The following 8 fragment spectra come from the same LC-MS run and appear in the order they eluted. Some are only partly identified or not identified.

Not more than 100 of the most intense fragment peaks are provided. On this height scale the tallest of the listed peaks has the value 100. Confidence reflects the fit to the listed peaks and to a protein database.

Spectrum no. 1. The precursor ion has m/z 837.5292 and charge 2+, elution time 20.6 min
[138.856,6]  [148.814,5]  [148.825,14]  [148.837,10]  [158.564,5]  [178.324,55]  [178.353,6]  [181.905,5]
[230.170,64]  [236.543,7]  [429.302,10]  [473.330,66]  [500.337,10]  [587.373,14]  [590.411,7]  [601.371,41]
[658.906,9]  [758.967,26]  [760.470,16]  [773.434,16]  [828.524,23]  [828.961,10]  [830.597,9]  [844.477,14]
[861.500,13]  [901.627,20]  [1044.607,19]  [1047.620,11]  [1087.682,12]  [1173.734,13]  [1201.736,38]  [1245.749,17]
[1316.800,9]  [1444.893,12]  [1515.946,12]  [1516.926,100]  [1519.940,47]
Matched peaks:
ion	m/z
intact tag	230.170
b2	429.302
y2	473.330
b3	500.337
b4	587.373
b8(2+)	601.371
y9(2+)	658.906
b6	773.434
precursor-18(2+)	828.524
y3	830.597
b7	844.477
y4	901.627
y6	1087.682
a8	1173.734
b8	1201.736
y8	1245.749
y9	1316.800
What it could be:
1. [+229.1629]-KAASGEAK[+229.1629]PK[+229.1629] (80%)
2. K[+229.1629]AASGEAK[+229.1629]PK[+229.1629] (10%)
Measured neutral mass: 1673.044 Da

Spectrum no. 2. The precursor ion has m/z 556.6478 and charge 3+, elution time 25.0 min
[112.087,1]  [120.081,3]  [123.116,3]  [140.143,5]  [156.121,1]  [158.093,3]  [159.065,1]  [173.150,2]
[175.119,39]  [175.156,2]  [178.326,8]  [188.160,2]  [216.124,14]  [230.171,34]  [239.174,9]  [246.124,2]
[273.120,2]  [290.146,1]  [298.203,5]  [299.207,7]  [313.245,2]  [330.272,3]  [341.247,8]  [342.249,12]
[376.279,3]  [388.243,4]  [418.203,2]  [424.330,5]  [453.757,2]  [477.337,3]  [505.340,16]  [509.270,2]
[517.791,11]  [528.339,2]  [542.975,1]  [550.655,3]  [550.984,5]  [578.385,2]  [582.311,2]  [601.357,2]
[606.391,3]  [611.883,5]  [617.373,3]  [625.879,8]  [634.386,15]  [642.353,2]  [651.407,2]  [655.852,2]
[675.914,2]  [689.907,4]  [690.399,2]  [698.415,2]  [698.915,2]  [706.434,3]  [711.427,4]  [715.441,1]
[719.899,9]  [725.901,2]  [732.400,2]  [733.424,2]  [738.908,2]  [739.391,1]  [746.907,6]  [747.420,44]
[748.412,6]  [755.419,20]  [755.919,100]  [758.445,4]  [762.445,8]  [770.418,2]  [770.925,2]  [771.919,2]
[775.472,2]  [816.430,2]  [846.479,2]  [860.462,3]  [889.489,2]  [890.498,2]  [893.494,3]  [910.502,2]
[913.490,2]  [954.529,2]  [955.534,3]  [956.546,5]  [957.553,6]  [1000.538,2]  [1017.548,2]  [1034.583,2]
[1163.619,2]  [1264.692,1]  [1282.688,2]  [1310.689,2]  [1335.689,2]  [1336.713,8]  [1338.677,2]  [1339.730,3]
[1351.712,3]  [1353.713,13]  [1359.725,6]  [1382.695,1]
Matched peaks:
ion	m/z
immonium R-17	112.087
immonium F	120.081
y1-17	158.093
y1	175.119
intact tag	230.171
y2-17	273.120
y2	290.146
a1	330.272
y4(2+)	388.243
y3	418.203
y5(2+)	453.757
b2	505.340
y6-17(2+)	509.270
y6(2+)	517.791
precursor-18(3+)	550.655
precursor-17(3+)	550.984
y7(2+)	582.311
int. K[+229.1629]QD	601.357
a3	606.391
int. QMK[+229.1629]	617.373
b6(2+)	625.879
b3	634.386
y8(2+)	655.852
b7(2+)	689.907
int. MK[+229.1629]QD	732.400
b8-17(2+)	738.908
b8(2+)	747.420
y4-17	758.445
b4	762.445
y4	775.472
y5-17	889.489
b5	893.494
y6-17	1017.548
y6	1034.583
y7	1163.619
y8	1310.689
What it could be:
1. [+229.1629]-KFEQMK[+229.1629]QDR (50%)
2. K[+229.1629]FEQMK[+229.1629]QDR (45%)
Protein's organism: Homo sapiens; Measured neutral mass: 1666.922 Da

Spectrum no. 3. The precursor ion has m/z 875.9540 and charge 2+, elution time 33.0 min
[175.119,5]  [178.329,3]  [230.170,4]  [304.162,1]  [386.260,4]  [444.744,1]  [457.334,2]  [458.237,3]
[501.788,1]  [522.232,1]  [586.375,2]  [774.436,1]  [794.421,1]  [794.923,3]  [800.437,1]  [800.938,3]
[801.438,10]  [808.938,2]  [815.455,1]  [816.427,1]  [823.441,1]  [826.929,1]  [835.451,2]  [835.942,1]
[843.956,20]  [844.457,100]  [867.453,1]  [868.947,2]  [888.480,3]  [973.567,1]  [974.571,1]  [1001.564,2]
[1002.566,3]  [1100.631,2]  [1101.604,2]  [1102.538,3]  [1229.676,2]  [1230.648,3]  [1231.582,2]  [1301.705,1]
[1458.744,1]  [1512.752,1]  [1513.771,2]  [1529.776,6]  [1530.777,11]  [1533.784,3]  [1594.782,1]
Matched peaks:
ion	m/z
y1	175.119
intact tag	230.170
y2	304.162
b6(2+)	444.744
b2	457.334
y4-64	458.237
y4	522.232
b3	586.375
b5	774.436
precursor-64(2+)	843.956
b6	888.480
a7	973.567
a7 isotope	974.571
b7	1001.564
b7 isotope	1002.566
b8	1100.631
b9	1229.676
What it could be:
1. VK[+229.1629]EGMNIVEAM[+15.9949]ER (90%)
Formula: C70[13C]4H128N19[15N]O24S2; Bonds covered: 9 of 12; Protein's organism: Homo sapiens; Measured neutral mass: 1749.893 Da

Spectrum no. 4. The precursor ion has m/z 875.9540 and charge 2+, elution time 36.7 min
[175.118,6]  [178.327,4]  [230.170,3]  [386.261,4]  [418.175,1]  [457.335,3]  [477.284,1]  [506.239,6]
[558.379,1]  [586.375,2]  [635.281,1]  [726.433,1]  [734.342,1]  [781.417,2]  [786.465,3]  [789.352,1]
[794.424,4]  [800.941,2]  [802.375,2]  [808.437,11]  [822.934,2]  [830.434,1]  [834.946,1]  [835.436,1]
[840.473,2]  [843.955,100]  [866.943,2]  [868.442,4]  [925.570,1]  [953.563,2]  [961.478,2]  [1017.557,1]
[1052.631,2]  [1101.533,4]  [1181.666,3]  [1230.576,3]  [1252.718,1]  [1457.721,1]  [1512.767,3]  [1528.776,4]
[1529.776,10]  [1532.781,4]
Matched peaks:
ion	m/z
y1	175.118
intact tag	230.170
y3-17	418.175
b2	457.335
y4	506.239
a3	558.379
b3	586.375
y5	635.281
b5-64	726.433
y6	734.342
b6-64	840.473
precursor-64(2+)	843.955
precursor-18(2+)	866.943
b7-64	953.563
y8	961.478
b7	1017.557
b8-64	1052.631
y10-64	1101.533
b9-64	1181.666
y11-64	1230.576
What it could be:
1. VK[+229.1629]EGM[+15.9949]NIVEAMER (90%)
Formula: C70[13C]4H128N19[15N]O24S2; Bonds covered: 7 of 12; Protein's organism: Homo sapiens; Measured neutral mass: 1749.893 Da

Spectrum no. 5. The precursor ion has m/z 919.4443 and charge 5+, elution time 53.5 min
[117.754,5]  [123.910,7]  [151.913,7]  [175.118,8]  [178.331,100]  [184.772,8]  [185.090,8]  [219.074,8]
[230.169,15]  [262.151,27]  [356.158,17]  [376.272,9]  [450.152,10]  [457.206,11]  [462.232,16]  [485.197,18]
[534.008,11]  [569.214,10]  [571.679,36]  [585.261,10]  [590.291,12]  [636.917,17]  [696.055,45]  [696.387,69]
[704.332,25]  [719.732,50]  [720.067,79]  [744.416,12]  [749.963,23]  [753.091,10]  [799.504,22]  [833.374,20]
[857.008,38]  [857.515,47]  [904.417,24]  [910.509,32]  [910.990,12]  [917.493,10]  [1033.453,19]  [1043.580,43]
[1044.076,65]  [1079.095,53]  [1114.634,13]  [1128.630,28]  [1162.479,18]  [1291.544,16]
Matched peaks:
ion	m/z
y1	175.118
int. PS	185.090
intact tag	230.169
y2	262.151
int. PSGN	356.158
y4	462.232
int. PSGNE	485.197
b9(3+)	571.679
y5	590.291
b5(2+)	636.917
b14(3+)	696.055
b14(3+) isotope	696.387
y6	704.332
b15(3+)	719.732
b15(3+) isotope	720.067
b7(2+)	749.963
b8(2+)	799.504
y7	833.374
b9(2+)	857.008
b9(2+) isotope	857.515
y8	904.417
y9	1033.453
b14(2+)	1043.580
b14(2+) isotope	1044.076
b15(2+)	1079.095
b16(2+)	1128.630
y11	1291.544
What it could be:
1. [+229.1629]-K[+229.1629]AK[+229.1629]QEPEVN[+0.9840]GGSGDAVPSGNEVSENMEEEAENQAESR picked at isotope +2 (90%)
Formula: C179[13C]12H307N50[15N]3O75S; Bonds covered: 16 of 36; Protein's organism: Homo sapiens; Measured neutral mass: 4592.185 Da (M+2 peak)

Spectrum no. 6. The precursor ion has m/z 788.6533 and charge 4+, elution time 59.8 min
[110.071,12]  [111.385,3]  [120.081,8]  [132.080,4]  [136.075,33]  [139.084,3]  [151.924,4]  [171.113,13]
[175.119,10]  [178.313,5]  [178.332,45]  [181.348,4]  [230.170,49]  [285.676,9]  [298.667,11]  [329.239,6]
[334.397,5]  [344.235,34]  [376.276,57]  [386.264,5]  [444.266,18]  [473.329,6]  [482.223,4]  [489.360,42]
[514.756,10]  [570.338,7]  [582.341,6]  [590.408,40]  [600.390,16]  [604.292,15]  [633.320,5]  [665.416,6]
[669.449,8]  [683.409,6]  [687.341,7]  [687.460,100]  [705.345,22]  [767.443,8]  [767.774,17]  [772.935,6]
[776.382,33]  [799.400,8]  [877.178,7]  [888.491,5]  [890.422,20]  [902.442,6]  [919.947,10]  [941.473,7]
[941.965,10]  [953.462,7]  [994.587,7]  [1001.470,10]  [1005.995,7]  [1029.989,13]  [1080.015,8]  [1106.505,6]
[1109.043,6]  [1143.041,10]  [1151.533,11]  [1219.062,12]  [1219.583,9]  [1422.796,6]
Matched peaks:
ion	m/z
immonium Y	136.075
intact tag	230.170
b1	329.239
y4(2+)	344.235
y1	376.276
b2	444.266
y2	489.360
y3	590.408
b3	604.292
y4-18	669.449
b4-18	687.341
y4	687.460
b4	705.345
b5	776.382
b6	890.422
b12(2+)	919.947
y7	994.587
b13(2+)	1001.470
b14(2+)	1029.989
b8	1106.505
b17-17(2+)	1143.041
What it could be:
1. [+229.1629]-VDC[+57.0215]TANTN[+0.9840]TC[+57.0215]NK[+229.1629]YGVSGYPTLK[+229.1629] (85%)
2. [+229.1629]-VDC[+57.0215]TANTNTC[+57.0215]N[+0.9840]K[+229.1629]YGVSGYPTLK[+229.1629] (10%)
Formula: C127[13C]12H222N31[15N]3O44S2; Bonds covered: 15 of 21; Protein's organism: Homo sapiens; Measured neutral mass: 3150.584 Da

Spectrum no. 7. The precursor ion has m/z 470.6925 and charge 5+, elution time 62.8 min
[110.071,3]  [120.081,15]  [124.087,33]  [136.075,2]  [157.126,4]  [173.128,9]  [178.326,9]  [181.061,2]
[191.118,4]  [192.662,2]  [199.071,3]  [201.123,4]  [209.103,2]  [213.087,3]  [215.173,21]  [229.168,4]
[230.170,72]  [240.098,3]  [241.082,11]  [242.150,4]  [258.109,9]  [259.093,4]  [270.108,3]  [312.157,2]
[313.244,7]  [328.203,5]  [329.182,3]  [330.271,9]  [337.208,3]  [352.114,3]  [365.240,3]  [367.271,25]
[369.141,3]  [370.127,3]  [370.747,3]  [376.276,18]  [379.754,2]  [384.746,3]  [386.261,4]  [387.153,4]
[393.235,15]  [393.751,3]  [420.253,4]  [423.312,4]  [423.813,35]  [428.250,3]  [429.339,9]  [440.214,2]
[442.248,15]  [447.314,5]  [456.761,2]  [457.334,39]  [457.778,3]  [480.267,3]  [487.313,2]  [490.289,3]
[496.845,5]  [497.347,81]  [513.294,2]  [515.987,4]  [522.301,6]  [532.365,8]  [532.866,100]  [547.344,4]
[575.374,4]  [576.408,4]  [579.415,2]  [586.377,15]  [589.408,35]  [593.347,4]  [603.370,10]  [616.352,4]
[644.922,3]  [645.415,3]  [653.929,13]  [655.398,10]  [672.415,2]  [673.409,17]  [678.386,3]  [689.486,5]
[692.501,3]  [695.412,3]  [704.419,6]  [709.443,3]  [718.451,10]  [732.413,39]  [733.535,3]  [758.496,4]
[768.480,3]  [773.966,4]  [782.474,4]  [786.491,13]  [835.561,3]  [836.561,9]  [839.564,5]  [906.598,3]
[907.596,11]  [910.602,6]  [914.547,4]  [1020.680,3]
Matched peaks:
ion	m/z
immonium F	120.081
int. SL-28	173.128
int. SL	201.123
b2(2+)	229.168
intact tag	230.170
int. QE-18	240.098
int. EE-18	241.082
int. LQ	242.150
int. QE	258.109
int. EE	259.093
b4-18(2+)	328.203
int. SLQ	329.182
a1	330.271
b4(2+)	337.208
y2(2+)	367.271
int. QEE-18	369.141
y1	376.276
b5-18(2+)	384.746
int. QEE	387.153
b5(2+)	393.751
y3(2+)	423.813
a2	429.339
b2	457.334
b6(2+)	457.778
y4(2+)	497.347
b7-18(2+)	513.294
b7(2+)	522.301
y5(2+)	532.866
b3	586.377
y6(2+)	589.408
y7-18(2+)	644.922
y7-17(2+)	645.415
y7(2+)	653.929
b4-18	655.398
b4	673.409
y8-18(2+)	709.443
y8(2+)	718.451
y2	733.535
a5	758.496
b5-18	768.480
y9-17(2+)	773.966
y9(2+)	782.474
b5	786.491
b6	914.547
What it could be:
1. K[+229.1629]VESLQEEIAFLK[+229.1629]K[+229.1629] (99%)
Formula: C100[13C]12H188N21[15N]3O29; Bonds covered: 12 of 13; Protein's organism: Homo sapiens; Measured neutral mass: 2348.426 Da

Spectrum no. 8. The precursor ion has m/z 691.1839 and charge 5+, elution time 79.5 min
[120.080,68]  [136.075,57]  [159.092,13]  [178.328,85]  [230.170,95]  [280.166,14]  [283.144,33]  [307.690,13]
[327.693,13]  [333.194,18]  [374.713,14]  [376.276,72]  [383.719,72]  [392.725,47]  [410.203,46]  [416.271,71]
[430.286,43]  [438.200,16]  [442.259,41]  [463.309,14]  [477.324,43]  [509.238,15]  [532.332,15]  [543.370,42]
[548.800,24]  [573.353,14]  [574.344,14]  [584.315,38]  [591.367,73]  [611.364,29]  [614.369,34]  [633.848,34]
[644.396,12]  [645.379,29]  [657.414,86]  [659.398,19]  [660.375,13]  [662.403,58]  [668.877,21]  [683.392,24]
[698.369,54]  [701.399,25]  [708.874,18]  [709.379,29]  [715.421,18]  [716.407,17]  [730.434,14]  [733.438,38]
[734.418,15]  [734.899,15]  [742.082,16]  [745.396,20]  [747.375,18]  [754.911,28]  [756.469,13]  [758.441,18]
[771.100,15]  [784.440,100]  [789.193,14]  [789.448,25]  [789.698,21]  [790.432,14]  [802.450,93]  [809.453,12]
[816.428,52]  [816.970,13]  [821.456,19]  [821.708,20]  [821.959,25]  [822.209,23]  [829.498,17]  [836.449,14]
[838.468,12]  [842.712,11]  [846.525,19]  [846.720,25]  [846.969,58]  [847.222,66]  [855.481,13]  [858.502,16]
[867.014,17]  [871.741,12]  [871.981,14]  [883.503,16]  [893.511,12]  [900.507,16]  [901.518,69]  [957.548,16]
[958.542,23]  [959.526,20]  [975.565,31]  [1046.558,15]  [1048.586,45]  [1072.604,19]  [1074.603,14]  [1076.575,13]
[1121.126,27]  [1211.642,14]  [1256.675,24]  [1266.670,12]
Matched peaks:
ion	m/z
immonium F	120.080
immonium Y	136.075
intact tag	230.170
y1	376.276
b2	416.271
int. PSD[-18.0106]GV	438.200
y2	477.324
int. PSD[-18.0106]GVA	509.238
y3-18	573.353
y3-17	574.344
y3	591.367
b4	614.369
y4-18	644.396
y4-17	645.379
int. EK[+229.1629]AV	657.414
y4	662.403
b5-18	683.392
b5	701.399
y5-17	716.407
y5	733.438
b6-18	784.440
b6	802.450
y6-17	829.498
y6	846.525
y12-17(2+)	858.502
y12(2+)	867.014
b7-18	883.503
b7	901.518
y7-18	957.548
y7-17	958.542
y7	975.565
b8	1048.586
y17(2+)	1072.604
y18(2+)	1121.126
b9	1211.642
What it could be:
1. [+229.1629]-SVPTSTVFYPSD[-18.0106]GVATEK[+229.1629]AVELAANTK[+229.1629] (65%)
2. [+229.1629]-SVPTSTVFYPS[-18.0106]DGVATEK[+229.1629]AVELAANTK[+229.1629] (15%)
3. something unlisted (20%)
Measured neutral mass: 3450.883 Da

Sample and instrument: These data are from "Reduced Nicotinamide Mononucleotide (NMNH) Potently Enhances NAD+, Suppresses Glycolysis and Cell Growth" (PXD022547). Source organism: Homo sapiens. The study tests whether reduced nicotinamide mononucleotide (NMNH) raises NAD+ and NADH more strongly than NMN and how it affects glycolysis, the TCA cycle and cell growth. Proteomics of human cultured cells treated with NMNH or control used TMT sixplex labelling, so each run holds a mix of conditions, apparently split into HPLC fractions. The sample: material: cultured cells. Cleaved with trypsin. MS instrument: Orbitrap Fusion Lumos | fragmentation: HCD.